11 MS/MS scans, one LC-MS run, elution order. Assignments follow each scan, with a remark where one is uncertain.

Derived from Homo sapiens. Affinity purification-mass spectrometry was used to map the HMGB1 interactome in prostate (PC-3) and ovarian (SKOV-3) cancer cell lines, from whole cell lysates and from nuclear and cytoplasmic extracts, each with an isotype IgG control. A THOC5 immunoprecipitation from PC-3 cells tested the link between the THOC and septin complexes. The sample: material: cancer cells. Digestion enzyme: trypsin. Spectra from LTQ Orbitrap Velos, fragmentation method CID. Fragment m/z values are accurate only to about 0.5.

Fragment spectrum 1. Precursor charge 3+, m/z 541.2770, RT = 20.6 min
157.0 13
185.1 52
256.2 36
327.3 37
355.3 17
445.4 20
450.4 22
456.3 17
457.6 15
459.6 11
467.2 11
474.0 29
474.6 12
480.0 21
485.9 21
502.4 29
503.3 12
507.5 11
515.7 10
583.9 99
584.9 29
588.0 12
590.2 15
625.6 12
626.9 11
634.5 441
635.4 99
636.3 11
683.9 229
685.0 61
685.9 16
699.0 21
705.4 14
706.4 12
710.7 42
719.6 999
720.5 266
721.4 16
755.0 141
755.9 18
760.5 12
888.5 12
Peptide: LAAVTYN(deam)GVDNNKNK
Posterior probability: 0.85
Alternatives: LAAVTYNGVDN(deam)NKNK (confidence 0.10)
Same sequence; the site is what is uncertain.
Share of listed intensity explained: 70%
Residues the ladder does not order: N7-K15
Ion assignments, assuming the first:
- 719.6: y13^2
- 634.5: y11^2
- 683.9: y12^2
- 755.0: y14^2
- 583.9: y10^2
- 185.1: b2
- 327.3: a4
- 256.2: b3
- 502.4: y9^2
- 480.0: y13^3

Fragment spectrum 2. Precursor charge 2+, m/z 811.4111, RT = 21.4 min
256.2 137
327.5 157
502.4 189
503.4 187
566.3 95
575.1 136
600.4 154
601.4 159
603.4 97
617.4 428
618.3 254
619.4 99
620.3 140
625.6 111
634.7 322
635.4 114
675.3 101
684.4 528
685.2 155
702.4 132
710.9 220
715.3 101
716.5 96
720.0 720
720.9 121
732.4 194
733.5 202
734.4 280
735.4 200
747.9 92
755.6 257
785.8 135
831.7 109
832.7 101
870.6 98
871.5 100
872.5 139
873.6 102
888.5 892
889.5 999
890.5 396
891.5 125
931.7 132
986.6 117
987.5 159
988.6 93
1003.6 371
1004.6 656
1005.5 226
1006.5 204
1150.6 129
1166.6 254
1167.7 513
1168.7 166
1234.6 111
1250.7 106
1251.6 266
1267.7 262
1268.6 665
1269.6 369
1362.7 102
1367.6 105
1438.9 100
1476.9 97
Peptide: LAAVTYN(deam)GVDNNKNK
Posterior probability: 0.99
Alternatives: none found
Share of listed intensity explained: 30%
Residues the ladder does not order: L1-A3, G8-V9, N12-K15
Ion assignments:
- 888.5: y8
- 617.4: y5
- 1003.6: y9
- 634.7: y11^2
- 734.4: b7
- 1267.7: y11
- 1166.6: y10
- 732.4: y6
- 502.4: y9^2
- 503.4: y4
- 987.5: b10-H2O
- 601.4: b6-H2O
- 600.4: y5-NH3
- 872.5: b9-H2O
- 256.2: b3
- 871.5: y8-NH3
- 619.4: b6
- 988.6: b10-H2O M+1

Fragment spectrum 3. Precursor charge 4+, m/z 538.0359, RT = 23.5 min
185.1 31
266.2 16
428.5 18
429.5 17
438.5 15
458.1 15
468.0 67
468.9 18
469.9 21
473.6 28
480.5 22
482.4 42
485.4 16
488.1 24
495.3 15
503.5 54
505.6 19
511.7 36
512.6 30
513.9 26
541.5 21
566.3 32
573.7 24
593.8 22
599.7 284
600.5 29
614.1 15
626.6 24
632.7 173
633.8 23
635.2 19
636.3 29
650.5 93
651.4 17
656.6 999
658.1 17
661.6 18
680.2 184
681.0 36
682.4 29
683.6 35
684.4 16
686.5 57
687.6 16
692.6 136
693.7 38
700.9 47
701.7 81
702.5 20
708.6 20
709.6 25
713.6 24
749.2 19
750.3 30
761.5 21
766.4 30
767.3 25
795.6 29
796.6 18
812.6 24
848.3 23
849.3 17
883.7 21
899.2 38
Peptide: unidentified

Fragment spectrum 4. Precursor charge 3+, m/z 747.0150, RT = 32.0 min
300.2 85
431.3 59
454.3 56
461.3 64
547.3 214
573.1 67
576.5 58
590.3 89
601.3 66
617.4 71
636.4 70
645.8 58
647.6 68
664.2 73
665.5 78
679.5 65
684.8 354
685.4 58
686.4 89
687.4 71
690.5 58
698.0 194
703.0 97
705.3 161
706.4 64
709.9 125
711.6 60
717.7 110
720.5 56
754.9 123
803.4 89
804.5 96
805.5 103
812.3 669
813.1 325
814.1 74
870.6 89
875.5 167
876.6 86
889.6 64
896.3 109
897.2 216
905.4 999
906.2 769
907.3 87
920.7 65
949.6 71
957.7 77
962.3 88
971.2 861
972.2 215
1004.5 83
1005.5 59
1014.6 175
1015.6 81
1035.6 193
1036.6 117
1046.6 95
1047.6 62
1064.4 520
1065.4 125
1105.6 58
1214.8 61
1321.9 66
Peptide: LGEMWNNTAADDKQ(deam)PYEKK
Posterior probability: 0.65
Alternatives: LGEMWNN(deam)TAADDKQPYEKK (confidence 0.10); other (confidence 0.25)
Same sequence; the site is what is uncertain.
Ion assignments, assuming the first:
- 905.4: y15^2
- 812.3: y14^2
- 698.0: y12^2
- 754.9: y13^2
- 300.2: b3
- 664.2: y5
- 617.4: b5
- 461.3: y7^2
- 431.3: b4
- 576.5: y9^2
- 690.5: y17^3

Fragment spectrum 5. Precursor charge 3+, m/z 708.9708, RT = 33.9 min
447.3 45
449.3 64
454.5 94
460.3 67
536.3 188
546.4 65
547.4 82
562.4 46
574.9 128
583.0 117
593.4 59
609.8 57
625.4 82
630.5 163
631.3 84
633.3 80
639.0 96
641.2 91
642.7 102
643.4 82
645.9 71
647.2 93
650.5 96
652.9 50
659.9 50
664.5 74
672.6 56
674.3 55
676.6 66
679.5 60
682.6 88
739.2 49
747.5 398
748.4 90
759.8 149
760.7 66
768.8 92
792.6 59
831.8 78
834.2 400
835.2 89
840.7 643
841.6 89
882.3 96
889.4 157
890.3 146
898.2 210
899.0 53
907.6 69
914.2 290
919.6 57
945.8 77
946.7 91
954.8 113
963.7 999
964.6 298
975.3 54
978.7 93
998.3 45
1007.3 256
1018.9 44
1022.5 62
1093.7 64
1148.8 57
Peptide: AQMQMQMQGGDGDGGALGHHV
Posterior probability: 0.99
Alternatives: none found
Share of listed intensity explained: 34%
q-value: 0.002
Residues the ladder does not order: A1-Q2, Q6-M7, G9-D11, G12-D13, G18-V21
Ion assignments:
- 963.7: y19^2
- 834.2: y17^2
- 747.5: y8
- 898.2: y18^2
- 574.9: y13^2
- 639.0: y14^2
- 768.8: y16^2
- 748.4: y8 M+1
- 633.3: y6
- 460.3: y10^2
- 449.3: y4
- 919.6: y10
- 562.4: y5

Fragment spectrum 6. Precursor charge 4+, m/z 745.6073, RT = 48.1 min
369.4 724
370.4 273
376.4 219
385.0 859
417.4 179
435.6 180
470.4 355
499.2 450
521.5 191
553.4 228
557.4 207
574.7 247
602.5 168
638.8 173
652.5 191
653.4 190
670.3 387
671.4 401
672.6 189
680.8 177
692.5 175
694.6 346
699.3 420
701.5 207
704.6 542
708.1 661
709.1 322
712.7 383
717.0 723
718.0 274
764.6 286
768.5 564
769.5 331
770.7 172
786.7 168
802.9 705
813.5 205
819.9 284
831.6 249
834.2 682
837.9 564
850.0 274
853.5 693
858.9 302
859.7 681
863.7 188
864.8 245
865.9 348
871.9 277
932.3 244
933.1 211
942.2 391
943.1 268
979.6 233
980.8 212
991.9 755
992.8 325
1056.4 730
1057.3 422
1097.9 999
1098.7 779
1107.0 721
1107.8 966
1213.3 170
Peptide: LGDS(ph)SGPALKRSFEVEEVETPNSTPPR
Posterior probability: 0.50
Alternatives: LGDSS(ph)GPALKRSFEVEEVETPNSTPPR (confidence 0.40)
Same sequence; the site is what is uncertain.
Ion assignments, assuming the first:
- 385.0: y7^2 or b12-H3PO4^3
- 991.9: b18^2
- 1056.4: b19^2
- 369.4: y3
- 768.5: y7
- 704.6: b19^3
- 699.3: b13^2
- 671.4: y6
- 942.2: b17^2
- 470.4: y4
- 769.5: y7 M+1
- 557.4: y5
- 672.6: y6 M+1
- 435.6: y8^2

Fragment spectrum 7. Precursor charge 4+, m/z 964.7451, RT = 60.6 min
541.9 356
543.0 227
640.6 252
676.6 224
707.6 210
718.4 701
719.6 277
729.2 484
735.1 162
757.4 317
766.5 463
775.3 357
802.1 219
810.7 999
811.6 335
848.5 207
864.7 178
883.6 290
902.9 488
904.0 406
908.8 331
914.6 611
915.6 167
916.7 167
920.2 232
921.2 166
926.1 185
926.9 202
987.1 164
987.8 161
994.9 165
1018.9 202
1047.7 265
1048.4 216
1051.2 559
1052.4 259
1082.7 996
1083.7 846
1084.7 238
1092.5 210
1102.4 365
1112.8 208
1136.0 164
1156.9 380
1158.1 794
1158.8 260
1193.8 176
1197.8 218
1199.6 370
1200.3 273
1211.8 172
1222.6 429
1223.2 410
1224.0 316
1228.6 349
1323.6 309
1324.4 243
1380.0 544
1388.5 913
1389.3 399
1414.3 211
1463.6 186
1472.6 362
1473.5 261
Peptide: RVEIQ(deam)MPKPAEAPTAPSPAQTLENSEPAPVSQLQSR
Posterior probability: 0.45
Alternatives: other (confidence 0.55)
Ion assignments:
- 1082.7: y10
- 1083.7: y10 M+1
- 1158.1: b22^2 or y33^3
- 718.4: y6
- 914.6: y8
- 1051.2: b20^2
- 1222.6: b23^2
- 541.9: y10^2
- 1323.6: b25^2
- 719.6: y6 M+1
- 676.6: b12^2
- 1193.8: y11-H2O
- 1211.8: y11
- 915.6: y8 M+1
- 987.1: b19^2
- 735.1: b21^3

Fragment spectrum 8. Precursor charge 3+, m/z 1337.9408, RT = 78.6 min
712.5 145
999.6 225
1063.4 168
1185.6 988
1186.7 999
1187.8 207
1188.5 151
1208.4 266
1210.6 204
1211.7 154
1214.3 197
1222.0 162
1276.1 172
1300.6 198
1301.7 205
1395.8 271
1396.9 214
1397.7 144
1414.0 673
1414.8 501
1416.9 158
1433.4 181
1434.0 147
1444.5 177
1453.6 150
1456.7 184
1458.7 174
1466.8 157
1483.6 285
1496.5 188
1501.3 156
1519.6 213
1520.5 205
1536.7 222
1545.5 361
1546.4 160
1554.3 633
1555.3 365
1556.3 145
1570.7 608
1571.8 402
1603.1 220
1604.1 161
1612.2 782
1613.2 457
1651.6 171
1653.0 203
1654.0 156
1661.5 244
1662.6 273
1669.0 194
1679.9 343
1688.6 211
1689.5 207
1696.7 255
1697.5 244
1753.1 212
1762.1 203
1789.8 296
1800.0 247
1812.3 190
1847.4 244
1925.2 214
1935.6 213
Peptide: GETTTEAVDAATAEKVFKQYANDN(deam)GVDGEWTYDDATK
Posterior probability: 0.55
Alternatives: GETTTEAVDAATAEKVFKQ(deam)YANDNGVDGEWTYDDATK (confidence 0.20); GETTTEAVDAATAEKVFKQYAN(deam)DNGVDGEWTYDDATK (confidence 0.10); other (confidence 0.15)
Same sequence; the site is what is uncertain.
Ion assignments, assuming the first:
- 1185.6: y10
- 1612.2: y29^2
- 1414.0: b27^2
- 1789.8: b33^2
- 1847.4: b34^2
- 999.6: y8
- 1519.6: y27^2
- 1753.1: y32-H2O^2
- 1762.1: y32^2
- 1300.6: y11
- 1456.7: y13
- 1433.4: y25^2
- 712.5: y6

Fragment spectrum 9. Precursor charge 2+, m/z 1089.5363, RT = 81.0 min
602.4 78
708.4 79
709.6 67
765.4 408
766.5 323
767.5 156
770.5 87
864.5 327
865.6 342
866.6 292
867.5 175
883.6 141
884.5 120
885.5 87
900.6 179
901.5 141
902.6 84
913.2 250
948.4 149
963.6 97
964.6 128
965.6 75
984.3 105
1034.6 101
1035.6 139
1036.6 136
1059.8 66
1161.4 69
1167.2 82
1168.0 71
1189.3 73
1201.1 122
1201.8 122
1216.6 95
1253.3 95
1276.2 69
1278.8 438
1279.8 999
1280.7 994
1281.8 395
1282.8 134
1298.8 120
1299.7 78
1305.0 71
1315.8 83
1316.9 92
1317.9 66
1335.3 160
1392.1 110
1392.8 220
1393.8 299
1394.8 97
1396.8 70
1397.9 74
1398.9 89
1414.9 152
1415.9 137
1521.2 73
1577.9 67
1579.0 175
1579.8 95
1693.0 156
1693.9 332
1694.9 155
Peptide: VNAAMN(deam)GQLPFAVVGSMDEVK
Posterior probability: 0.65
Alternatives: VNAAMNGQ(deam)LPFAVVGSMDEVK (confidence 0.10); VN(deam)AAMNGQLPFAVVGSMDEVK (confidence 0.10)
Same sequence; the site is what is uncertain.
Ion assignments, assuming the first:
- 1278.8: y12
- 765.4: y7
- 864.5: y8
- 900.6: b9
- 883.6: b9-NH3
- 1392.1: y13
- 1034.6: y10
- 963.6: y9
- 770.5: b8-NH3
- 708.4: y6
- 602.4: b6
- 1397.9: b14-NH3 M+1
- 1396.8: b14-NH3

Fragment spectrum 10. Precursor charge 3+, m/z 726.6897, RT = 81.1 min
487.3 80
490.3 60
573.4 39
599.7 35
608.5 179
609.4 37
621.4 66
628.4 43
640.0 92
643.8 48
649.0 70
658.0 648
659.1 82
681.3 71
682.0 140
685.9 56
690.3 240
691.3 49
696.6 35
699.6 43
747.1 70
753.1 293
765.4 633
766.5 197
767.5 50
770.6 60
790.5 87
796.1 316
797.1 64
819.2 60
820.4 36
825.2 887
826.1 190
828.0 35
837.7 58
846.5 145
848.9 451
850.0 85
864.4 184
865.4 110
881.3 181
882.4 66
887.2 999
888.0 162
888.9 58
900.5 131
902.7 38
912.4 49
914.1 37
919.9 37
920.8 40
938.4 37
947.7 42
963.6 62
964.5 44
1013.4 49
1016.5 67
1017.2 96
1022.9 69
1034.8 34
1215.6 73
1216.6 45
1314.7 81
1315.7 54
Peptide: VNAAMN(deam)GQLPFAVVGSMDEVK
Posterior probability: 0.98
Alternatives: none found
Share of listed intensity explained: 37%
Residues the ladder does not order: V1-A3, A4-M5, N6-Q8, P10-A12, G15-S16, D18-K21
Ion assignments:
- 658.0: b13^2
- 765.4: y7
- 690.3: y6-H2O
- 766.5: y7 M+1
- 864.4: y8
- 608.5: b12^2
- 846.5: y16^2
- 900.5: b9
- 865.4: y8 M+1
- 640.0: y12^2
- 1314.7: b13
- 487.3: b5
- 1215.6: b12
- 621.4: y5
- 963.6: y9
- 490.3: y4
- 1315.7: b13 M+1
- 691.3: y6-H2O M+1
- 1216.6: b12 M+1
- 964.5: y9 M+1
- 947.7: y18^2
- 696.6: y13^2

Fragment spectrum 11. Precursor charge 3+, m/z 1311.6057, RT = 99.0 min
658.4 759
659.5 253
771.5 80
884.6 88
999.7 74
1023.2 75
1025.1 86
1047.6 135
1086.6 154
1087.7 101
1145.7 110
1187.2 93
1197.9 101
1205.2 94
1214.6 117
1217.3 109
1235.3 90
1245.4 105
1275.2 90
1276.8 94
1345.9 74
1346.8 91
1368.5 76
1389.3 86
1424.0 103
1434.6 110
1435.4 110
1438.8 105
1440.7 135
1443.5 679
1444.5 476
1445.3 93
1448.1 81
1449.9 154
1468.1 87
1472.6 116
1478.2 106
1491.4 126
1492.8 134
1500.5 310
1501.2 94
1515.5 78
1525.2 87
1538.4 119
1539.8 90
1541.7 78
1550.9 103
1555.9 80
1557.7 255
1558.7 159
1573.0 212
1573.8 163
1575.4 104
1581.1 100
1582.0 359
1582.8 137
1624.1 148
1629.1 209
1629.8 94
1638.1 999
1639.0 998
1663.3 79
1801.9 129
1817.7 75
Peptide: no reliable match